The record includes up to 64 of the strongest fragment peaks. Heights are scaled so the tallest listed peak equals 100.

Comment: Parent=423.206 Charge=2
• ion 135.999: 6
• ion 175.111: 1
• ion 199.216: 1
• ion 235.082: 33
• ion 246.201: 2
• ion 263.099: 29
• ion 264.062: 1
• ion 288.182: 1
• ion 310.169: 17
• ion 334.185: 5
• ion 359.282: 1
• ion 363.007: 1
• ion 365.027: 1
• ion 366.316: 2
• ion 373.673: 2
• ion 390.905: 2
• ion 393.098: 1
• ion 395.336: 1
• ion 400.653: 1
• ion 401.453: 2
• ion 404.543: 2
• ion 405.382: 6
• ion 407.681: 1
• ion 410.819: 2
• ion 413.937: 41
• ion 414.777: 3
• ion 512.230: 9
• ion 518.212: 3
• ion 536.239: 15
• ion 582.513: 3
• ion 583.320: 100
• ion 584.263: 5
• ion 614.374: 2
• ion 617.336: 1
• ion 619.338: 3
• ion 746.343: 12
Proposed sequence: VYASDYK
Match probability: 0.98
Formula: C39H56N8O13
Calculated mass: 844.3967 Da
Share of listed intensity explained: 19%
Bond coverage: 3 of 6
Observed mass: 844.397 Da
Order not fixed by the main ion series: Y2-A3, S4-D5, Y6-K7
Peak assignments: y2 at 310.169 | b5 at 536.239 | y6 at 746.343 | y4 at 512.230 | b3 at 334.185 | b5-H2O at 518.212 | y6 2+ at 373.673

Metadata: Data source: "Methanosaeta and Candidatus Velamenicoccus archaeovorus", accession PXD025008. Peptides were produced with trypsin as the protease. MS/MS on LTQ Orbitrap Velos, fragmentation by CID.